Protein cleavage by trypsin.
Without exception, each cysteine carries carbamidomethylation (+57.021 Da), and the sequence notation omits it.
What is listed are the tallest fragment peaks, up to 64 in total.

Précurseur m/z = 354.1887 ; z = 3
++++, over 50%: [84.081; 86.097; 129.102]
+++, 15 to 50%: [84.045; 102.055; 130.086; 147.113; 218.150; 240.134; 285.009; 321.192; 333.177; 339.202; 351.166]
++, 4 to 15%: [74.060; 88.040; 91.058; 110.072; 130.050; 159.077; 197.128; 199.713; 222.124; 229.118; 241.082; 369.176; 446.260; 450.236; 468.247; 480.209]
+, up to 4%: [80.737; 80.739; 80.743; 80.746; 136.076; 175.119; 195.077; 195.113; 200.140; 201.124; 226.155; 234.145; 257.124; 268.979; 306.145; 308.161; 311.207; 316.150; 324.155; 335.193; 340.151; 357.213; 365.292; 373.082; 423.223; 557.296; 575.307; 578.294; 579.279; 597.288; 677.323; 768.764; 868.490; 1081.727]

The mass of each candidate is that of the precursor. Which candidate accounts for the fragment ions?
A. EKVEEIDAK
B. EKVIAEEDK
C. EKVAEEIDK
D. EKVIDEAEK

A; EKVEEIDAK. Matched b and y fragment ions: 7 for A, 3 for B, 4 for C and 3 for D.

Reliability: 99%
Peaks accounted for:
| m/z | ion |
|---|---|
| 74.060 | y1^2 |
| 84.045 | E-H2O immonium |
| 84.081 | K-NH3 immonium |
| 86.097 | L/I immonium |
| 88.040 | D immonium |
| 102.055 | a1 |
| 129.102 | y1-H2O |
| 130.086 | y1-NH3 |
| 147.113 | y1 |
| 200.140 | y2-H2O |
| 201.124 | y2-NH3 |
| 218.150 | y2 |
| 229.118 | internal VE |
| 240.134 | b2-H2O |
| 316.150 | y3-NH3 |
| 333.177 | y3 |
| 339.202 | b3-H2O |
| 357.213 | b3 |
| 446.260 | y4 |
| 468.247 | b4-H2O |
| 557.296 | y5-H2O |
| 575.307 | y5 |
| 597.288 | b5-H2O |